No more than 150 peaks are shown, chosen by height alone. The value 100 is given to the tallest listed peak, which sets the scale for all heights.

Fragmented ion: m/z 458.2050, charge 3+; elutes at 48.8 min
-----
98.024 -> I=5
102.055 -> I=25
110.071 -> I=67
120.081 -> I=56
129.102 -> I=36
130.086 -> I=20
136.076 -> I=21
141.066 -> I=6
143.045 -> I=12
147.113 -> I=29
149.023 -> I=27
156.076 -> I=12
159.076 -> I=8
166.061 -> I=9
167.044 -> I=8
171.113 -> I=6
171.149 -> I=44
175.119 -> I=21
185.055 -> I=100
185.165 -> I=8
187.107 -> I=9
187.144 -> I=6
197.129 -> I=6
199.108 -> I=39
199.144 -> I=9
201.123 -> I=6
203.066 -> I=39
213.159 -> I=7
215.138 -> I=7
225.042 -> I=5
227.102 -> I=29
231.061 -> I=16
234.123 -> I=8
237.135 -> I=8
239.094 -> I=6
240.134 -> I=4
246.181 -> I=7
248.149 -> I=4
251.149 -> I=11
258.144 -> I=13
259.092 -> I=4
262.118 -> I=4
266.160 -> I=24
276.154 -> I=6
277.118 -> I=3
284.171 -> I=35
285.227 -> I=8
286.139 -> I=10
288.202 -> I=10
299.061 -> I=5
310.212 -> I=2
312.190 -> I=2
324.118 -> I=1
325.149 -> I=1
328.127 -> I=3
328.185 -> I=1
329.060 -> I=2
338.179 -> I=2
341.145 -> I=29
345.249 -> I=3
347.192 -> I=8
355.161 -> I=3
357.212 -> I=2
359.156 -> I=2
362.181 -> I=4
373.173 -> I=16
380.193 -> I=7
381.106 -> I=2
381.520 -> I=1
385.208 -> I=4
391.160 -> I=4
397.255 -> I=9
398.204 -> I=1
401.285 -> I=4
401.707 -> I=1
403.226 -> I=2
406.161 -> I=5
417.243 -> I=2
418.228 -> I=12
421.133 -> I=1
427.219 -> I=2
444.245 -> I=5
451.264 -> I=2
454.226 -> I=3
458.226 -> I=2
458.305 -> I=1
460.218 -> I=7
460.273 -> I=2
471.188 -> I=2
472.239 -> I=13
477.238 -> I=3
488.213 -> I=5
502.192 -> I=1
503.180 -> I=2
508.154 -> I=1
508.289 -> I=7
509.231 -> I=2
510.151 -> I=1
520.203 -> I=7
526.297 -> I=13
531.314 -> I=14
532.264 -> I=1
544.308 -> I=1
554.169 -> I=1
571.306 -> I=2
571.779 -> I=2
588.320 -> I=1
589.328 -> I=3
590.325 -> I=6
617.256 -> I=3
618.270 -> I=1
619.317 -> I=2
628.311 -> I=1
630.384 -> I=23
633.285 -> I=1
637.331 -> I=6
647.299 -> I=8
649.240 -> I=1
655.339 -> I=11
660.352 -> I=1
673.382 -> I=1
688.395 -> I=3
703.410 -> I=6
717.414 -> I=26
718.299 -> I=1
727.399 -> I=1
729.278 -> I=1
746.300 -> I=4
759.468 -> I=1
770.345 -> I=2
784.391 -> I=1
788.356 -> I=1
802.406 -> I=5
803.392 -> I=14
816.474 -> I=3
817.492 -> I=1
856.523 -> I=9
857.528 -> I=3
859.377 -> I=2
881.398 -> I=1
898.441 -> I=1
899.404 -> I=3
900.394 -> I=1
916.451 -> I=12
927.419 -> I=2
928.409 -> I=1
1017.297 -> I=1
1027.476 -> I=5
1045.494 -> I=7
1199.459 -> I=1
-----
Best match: DDPENFEEIHK [0.99]
Elemental formula: C59H85N15O23 | Calculated monoisotopic mass: 1371.5943 Da | Mass error: -0.8 ppm | Intensity explained: 39% | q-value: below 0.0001 | Order taken from the database: none
Fragment assignments:
110.071: Imm-H
120.081: Imm-F
203.066: a2
129.102: y1-18
284.171: y2
147.113: y1
341.145: int(PEN)
102.055: Imm-E
266.160: y2-18
130.086: y1-17
231.061: b2
526.297: y4
916.451: y7
655.339: y5
397.255: y3
508.289: y4-18
1045.494: y8
380.193: int(EIH)
520.203: int(ENFE)
637.331: y5-18
488.213: int(PENF)
802.406: y6
406.161: int(FEE)
1027.476: y8-18
391.160: int(ENF)
362.181: int(EIH-18)
746.300: int(PENFEE)
617.256: int(PENFE)
509.231: int(EEIH)
571.779: y9^2+
381.520: y9^3+
401.707: y6^2+
898.441: y7-18
554.169: b5-17
784.391: y6-18
Further peaks fit a co-eluting peptide: VVSGIDVVK (2+), giving b2 199.144, y2 246.181, y3 345.249, y4 460.273, b6 571.306, y6 630.384, y7 717.414

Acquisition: The sample under study is from Schistosoma mansoni. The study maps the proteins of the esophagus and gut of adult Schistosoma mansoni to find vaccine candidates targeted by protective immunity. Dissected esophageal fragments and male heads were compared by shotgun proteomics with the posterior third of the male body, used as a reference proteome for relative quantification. Recorded for this sample: material: male posterior third (back end); time: adult, 45 days after mouse infection; sex: male. Enzyme: trypsin.